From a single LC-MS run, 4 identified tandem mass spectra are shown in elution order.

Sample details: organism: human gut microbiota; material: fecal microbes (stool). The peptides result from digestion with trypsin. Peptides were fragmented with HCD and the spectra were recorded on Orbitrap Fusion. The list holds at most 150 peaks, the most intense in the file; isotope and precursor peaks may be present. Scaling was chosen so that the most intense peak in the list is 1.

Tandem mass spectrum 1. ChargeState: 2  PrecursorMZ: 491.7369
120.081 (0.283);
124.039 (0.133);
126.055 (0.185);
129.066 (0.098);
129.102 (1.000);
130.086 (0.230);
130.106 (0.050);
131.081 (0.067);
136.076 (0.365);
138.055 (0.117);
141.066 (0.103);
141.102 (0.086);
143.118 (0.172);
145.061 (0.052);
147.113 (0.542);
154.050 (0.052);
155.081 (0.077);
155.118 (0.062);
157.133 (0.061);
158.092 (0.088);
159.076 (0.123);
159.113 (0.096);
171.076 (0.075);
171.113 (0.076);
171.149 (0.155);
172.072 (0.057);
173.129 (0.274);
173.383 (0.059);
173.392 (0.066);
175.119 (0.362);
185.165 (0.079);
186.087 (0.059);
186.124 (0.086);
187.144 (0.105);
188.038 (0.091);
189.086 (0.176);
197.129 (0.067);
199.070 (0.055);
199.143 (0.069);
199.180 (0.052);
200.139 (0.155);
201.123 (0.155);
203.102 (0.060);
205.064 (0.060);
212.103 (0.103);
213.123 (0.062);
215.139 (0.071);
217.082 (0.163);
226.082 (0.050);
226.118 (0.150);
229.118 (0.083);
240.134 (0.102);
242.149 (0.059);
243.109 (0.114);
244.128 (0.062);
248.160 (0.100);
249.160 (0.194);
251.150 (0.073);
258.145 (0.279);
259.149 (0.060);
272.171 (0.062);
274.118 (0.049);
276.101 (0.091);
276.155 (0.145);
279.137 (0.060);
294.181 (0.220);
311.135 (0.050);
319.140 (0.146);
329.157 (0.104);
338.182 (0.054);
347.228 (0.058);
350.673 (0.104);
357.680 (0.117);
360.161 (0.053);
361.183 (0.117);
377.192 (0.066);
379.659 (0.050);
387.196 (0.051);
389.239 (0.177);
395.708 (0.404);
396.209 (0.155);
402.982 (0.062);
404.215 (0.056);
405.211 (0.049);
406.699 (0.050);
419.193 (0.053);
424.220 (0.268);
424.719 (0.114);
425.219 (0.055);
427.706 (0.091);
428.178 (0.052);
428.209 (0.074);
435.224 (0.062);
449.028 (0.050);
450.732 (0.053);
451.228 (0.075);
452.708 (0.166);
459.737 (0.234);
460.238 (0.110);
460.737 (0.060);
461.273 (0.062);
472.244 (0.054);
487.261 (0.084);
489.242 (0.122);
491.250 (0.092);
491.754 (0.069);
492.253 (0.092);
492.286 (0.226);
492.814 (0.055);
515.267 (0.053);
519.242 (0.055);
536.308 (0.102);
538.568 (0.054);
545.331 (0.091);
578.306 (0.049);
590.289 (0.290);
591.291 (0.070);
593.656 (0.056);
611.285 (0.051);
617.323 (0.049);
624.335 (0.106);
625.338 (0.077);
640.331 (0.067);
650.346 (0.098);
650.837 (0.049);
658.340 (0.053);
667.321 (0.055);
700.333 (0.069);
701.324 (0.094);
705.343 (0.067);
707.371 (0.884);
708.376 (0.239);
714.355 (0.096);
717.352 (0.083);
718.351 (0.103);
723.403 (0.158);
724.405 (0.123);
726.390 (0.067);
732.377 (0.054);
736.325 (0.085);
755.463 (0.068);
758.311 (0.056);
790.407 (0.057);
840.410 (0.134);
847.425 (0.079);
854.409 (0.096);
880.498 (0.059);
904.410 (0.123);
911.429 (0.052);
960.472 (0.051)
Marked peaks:
* 147.11 = y1+ +K
* 276.16 = y2+ +E
* 389.24 = y3+ +L
* 536.31 = y4+ +F
* 650.35 = y5+ +N
* 707.37 = y6+ +G
* 854.41 = y7+ +M[Oxidation]
* 427.71 = y7++
* 911.43 = y8+ +G
* 129.07 = b2+ +AG
* 276.10 = b3+ +M[Oxidation]
* 129.10 = y1-H2O+
* 130.09 = y1-NH3+
* 258.15 = y2-H2O+
* 790.41 = y7-CH4SO+
* 395.71 = y7-CH4SO++
* 419.19 = y7-NH3++
* 847.43 = y8-CH4SO+
* 212.10 = b3-CH4SO+
* 459.74 = precursor-CH4SO++
* 319.14 = int GNF
* 120.08 = imm. F
* 130.11 = y1-H2O+ M+1
* 259.15 = y2-H2O+ M+1
* 396.21 = y7-CH4SO++ M+1
* 428.21 = y7++ M+1
* 460.24 = precursor-CH4SO++ M+1
* 460.74 = precursor-CH4SO++ M+2
* 708.38 = y6+ M+1
Assignment: AGM[Oxidation]GNFLEK
Certainty: confident
Calculated monoisotopic mass: 981.4590 Da
Mass error: +0.3 ppm
Residues whose order the peaks leave open: none

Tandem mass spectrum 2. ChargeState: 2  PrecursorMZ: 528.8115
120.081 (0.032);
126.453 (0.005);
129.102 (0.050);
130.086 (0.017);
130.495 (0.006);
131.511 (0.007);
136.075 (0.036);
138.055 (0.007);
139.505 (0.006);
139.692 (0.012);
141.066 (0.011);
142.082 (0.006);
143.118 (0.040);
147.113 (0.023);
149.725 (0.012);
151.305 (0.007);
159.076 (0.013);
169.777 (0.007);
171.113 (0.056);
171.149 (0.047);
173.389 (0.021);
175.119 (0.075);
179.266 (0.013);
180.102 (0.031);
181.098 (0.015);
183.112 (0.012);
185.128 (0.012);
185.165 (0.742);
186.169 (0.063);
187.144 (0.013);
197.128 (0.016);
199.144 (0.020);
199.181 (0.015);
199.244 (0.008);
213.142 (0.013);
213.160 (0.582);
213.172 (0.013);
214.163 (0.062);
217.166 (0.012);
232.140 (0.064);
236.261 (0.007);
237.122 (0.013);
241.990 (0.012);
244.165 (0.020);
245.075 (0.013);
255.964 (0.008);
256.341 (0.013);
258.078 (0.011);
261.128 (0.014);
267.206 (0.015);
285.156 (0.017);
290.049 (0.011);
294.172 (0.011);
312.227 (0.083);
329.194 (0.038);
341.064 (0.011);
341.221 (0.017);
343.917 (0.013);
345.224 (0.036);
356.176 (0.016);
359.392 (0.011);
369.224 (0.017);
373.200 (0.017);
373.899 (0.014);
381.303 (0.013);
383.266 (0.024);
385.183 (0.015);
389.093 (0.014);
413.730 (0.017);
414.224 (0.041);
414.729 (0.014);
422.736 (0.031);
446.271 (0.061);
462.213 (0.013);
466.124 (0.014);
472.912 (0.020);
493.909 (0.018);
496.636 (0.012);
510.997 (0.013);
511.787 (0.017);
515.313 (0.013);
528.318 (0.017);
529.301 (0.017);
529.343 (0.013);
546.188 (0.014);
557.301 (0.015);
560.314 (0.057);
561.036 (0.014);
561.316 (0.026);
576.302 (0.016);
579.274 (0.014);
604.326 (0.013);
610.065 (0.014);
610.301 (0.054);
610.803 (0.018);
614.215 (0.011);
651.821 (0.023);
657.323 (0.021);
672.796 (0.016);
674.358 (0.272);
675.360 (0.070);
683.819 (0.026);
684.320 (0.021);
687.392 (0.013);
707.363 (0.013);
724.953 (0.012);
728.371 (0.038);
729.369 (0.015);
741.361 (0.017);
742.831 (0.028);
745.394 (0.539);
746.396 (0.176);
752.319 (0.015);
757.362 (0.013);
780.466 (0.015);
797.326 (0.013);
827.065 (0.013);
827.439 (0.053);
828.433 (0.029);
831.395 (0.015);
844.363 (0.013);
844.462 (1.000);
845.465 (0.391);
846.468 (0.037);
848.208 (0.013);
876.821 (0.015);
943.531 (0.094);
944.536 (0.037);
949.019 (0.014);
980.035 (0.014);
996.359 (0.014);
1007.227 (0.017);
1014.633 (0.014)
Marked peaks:
* 175.12 = y1+ +R
* 232.14 = y2+ +G
* 345.22 = y3+ +I
* 446.27 = y4+ +T
* 560.31 = y5+ +N
* 674.36 = y6+ +N
* 745.39 = y7+ +A
* 373.20 = y7++
* 844.46 = y8+ +V
* 422.74 = y8++
* 943.53 = y9+ +V
* 213.16 = b2+ +IV
* 312.23 = b3+ +V
* 383.27 = b4+ +A
* 728.37 = y7-NH3+
* 827.44 = y8-NH3+
* 413.73 = y8-H2O++
* 414.22 = y8-NH3++
* 185.17 = a2+
* 143.12 = int VA-CO
* 171.11 = int VA
* 171.15 = int VV-CO
* 199.14 = int VV
* 285.16 = int VAN
* 186.17 = a2+ M+1
* 214.16 = b2+ M+1
* 414.73 = y8-NH3++ M+1
* 561.32 = y5+ M+1
* 675.36 = y6+ M+1
* 729.37 = y7-NH3+ M+1
* 746.40 = y7+ M+1
* 845.47 = y8+ M+1
* 846.47 = y8+ M+2
* 944.54 = y9+ M+1
Assignment: IVVANNTIGR
Certainty: confident
Calculated monoisotopic mass: 1055.6087 Da
Mass error: -0.3 ppm
Residues whose order the peaks leave open: none

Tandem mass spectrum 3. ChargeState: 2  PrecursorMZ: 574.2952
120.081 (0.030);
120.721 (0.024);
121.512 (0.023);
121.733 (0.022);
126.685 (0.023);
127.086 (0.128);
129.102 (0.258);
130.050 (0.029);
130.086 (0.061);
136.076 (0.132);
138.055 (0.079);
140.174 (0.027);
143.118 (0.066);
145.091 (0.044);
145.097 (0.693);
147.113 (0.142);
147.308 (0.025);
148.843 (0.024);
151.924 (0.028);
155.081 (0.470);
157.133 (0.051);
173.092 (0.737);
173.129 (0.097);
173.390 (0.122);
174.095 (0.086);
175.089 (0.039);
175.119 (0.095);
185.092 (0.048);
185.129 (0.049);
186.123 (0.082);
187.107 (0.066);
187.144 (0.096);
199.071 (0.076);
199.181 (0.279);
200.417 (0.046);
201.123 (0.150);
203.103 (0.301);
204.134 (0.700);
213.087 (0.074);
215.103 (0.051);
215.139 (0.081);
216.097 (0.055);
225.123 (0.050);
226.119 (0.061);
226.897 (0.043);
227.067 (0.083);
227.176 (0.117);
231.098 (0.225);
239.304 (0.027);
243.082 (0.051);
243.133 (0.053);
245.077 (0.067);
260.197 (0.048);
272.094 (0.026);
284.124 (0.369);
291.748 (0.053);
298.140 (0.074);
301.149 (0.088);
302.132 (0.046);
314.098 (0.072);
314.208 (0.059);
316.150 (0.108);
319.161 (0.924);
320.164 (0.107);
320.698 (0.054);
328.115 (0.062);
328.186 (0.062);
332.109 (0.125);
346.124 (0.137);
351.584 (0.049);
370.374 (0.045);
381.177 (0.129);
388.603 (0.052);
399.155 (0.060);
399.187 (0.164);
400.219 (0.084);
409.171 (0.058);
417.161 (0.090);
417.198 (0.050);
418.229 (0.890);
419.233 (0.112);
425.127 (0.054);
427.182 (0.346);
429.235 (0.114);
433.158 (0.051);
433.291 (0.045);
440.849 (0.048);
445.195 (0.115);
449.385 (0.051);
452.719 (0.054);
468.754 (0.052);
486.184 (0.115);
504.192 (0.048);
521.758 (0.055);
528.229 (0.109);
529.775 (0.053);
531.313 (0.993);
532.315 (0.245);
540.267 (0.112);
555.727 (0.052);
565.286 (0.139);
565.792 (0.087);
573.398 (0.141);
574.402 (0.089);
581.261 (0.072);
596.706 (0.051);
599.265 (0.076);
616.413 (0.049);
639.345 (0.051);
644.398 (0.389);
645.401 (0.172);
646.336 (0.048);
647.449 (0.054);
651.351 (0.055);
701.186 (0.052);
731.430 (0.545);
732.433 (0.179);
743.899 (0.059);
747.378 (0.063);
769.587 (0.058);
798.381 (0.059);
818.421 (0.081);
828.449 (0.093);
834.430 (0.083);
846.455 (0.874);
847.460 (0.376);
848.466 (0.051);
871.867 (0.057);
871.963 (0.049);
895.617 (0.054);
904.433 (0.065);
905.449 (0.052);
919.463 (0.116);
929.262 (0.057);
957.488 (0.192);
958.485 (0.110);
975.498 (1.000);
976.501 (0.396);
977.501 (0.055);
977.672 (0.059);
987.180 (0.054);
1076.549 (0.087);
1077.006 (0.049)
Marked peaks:
* 147.11 = y1+ +K
* 204.13 = y2+ +G
* 319.16 = y3+ +D
* 418.23 = y4+ +V
* 531.31 = y5+ +I
* 644.40 = y6+ +I
* 731.43 = y7+ +S
* 846.46 = y8+ +D
* 975.50 = y9+ +E
* 1076.55 = y10+ +T
* 173.09 = b2+ +AT
* 302.13 = b3+ +E
* 417.16 = b4+ +D
* 504.19 = b5+ +S
* 129.10 = y1-H2O+
* 130.09 = y1-NH3+
* 186.12 = y2-H2O+
* 187.11 = y2-NH3+
* 301.15 = y3-H2O+
* 400.22 = y4-H2O+
* 828.45 = y8-H2O+
* 957.49 = y9-H2O+
* 529.78 = y10-H2O++
* 155.08 = b2-H2O+
* 284.12 = b3-H2O+
* 399.16 = b4-H2O+
* 486.18 = b5-H2O+
* 599.27 = b6-H2O+
* 145.10 = a2+
* 565.29 = precursor-H2O++
* 173.13 = int SI-CO
* 199.18 = int II-CO
* 201.12 = int SI
* 203.10 = int TE-CO
* 213.09 = int TE-H2O
* 215.10 = int VD
* 227.07 = int ED-H2O
* 227.18 = int II
* 231.10 = int TE
* 245.08 = int ED
* 298.14 = int DSI-H2O
* 314.10 = int EDS-H2O
* 314.21 = int SII
* 316.15 = int DSI
* 328.12 = int TED-H2O
* 328.19 = int IVD
* 332.11 = int EDS
* 346.12 = int TED
* 429.24 = int DSII
* 433.16 = int TEDS
* 445.20 = int EDSI
* 174.10 = b2+ M+1
* 320.16 = y3+ M+1
* 419.23 = y4+ M+1
* 532.32 = y5+ M+1
* 565.79 = precursor-H2O++ M+1
* 645.40 = y6+ M+1
* 732.43 = y7+ M+1
* 847.46 = y8+ M+1
* 848.47 = y8+ M+2
* 958.49 = y9-H2O+ M+1
* 976.50 = y9+ M+1
* 977.50 = y9+ M+2
Assignment: ATEDSIIVDGK
Certainty: confident
Calculated monoisotopic mass: 1146.5768 Da
Mass error: -0.9 ppm
Residues whose order the peaks leave open: none

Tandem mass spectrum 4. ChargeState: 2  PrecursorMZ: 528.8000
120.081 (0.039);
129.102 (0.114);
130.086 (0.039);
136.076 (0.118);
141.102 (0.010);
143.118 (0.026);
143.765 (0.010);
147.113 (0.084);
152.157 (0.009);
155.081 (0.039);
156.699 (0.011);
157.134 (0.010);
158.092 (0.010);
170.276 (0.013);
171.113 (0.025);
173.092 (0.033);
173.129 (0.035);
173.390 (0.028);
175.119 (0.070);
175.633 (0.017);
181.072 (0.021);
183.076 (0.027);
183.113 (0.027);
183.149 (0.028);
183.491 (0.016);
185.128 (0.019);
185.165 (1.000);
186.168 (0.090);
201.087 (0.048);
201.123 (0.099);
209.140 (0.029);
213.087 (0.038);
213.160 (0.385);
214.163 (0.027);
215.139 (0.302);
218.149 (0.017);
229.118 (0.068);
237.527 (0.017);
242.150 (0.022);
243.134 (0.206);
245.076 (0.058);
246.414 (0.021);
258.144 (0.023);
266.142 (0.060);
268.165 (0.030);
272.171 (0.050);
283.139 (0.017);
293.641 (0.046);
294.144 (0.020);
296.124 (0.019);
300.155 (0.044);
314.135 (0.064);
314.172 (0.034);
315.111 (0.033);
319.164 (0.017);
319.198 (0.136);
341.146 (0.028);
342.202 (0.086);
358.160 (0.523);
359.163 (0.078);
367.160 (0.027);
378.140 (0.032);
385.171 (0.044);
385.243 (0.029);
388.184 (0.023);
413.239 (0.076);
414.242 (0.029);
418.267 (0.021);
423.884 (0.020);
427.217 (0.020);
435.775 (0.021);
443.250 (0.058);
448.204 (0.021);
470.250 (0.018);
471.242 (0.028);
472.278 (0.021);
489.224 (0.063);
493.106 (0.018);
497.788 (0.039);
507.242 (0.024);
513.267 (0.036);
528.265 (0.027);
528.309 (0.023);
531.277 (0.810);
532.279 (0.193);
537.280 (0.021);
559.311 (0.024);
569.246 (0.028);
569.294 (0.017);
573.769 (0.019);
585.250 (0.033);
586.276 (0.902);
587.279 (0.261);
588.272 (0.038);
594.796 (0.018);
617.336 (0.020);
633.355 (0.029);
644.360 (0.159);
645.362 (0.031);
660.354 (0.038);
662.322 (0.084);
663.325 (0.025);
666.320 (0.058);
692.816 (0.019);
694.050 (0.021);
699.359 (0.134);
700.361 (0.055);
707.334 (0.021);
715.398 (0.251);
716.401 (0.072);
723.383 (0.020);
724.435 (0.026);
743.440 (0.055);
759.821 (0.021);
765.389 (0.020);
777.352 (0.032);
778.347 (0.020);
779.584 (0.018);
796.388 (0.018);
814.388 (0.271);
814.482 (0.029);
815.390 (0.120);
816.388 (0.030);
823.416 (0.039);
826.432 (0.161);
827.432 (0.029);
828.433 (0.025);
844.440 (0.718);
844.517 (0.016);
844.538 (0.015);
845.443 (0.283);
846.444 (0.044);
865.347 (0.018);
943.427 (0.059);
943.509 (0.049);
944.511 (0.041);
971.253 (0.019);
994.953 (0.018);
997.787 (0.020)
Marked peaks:
* 147.11 = y1+ +K
* 218.15 = y2+ +A
* 319.20 = y3+ +T
* 531.28 = y5+ +PD
* 266.14 = y5++
* 644.36 = y6+ +I
* 715.40 = y7+ +A
* 844.44 = y8+ +E
* 943.51 = y9+ +V
* 213.16 = b2+ +LV
* 342.20 = b3+ +E
* 413.24 = b4+ +A
* 129.10 = y1-H2O+
* 130.09 = y1-NH3+
* 201.12 = y2-NH3+
* 513.27 = y5-H2O+
* 314.17 = y6-NH3++
* 826.43 = y8-H2O+
* 185.17 = a2+
* 385.24 = a4+
* 155.08 = int TA-H2O
* 157.13 = int AI-CO
* 173.09 = int TA
* 183.08 = int EA-H2O
* 185.13 = int AI
* 201.09 = int EA
* 213.09 = int PD
* 229.12 = int VE
* 296.12 = int PDT-H2O
* 300.16 = int VEA
* 314.14 = int PDT
* 385.17 = int PDTA
* 427.22 = int IPDT
* 186.17 = a2+ M+1
* 214.16 = b2+ M+1
* 414.24 = b4+ M+1
* 532.28 = y5+ M+1
* 645.36 = y6+ M+1
* 716.40 = y7+ M+1
* 827.43 = y8-H2O+ M+1
* 828.43 = y8-H2O+ M+2
* 845.44 = y8+ M+1
* 846.44 = y8+ M+2
* 944.51 = y9+ M+1
Assignment: LVEAIPDTAK
Certainty: confident
Calculated monoisotopic mass: 1055.5863 Da
Mass error: -0.8 ppm
Residues whose order the peaks leave open: P6-D7